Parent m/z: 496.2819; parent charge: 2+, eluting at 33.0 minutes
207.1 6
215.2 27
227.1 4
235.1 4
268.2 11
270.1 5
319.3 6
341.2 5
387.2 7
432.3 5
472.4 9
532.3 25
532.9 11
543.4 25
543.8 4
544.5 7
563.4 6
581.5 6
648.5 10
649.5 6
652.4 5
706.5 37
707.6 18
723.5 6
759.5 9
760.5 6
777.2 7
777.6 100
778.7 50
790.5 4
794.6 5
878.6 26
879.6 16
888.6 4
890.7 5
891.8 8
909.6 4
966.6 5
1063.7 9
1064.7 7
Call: ITAYATRPV (99%)
Theoretical neutral mass: 990.5498 Da
Cleavages seen: 5 of 8
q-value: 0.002
Observed mass: 990.549 Da
Cleavage: one end was not made by the enzyme
Peak annotations:
- 777.6: y7+
- 778.7: y7+ M+1
- 706.5: y6+
- 215.2: y2+ or b2+
- 878.6: y8+
- 543.4: y5+
- 707.6: y6+ M+1
- 879.6: y8+ M+1
- 268.2: b3-H2O+
- 759.5: b7-H2O+ or y7-H2O+
- 472.4: y4+

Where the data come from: The sample analysed here came from Arabidopsis thaliana. Sample details: genotype: DCS4 overexpression (Flag tag); treatment: immunoprecipitation bait DCS4 (Flag tag). Digestion enzyme: trypsin. MS/MS on Orbitrap Fusion, fragmentation by HCD. Low-resolution MS/MS; allow 0.5 m/z on fragment masses.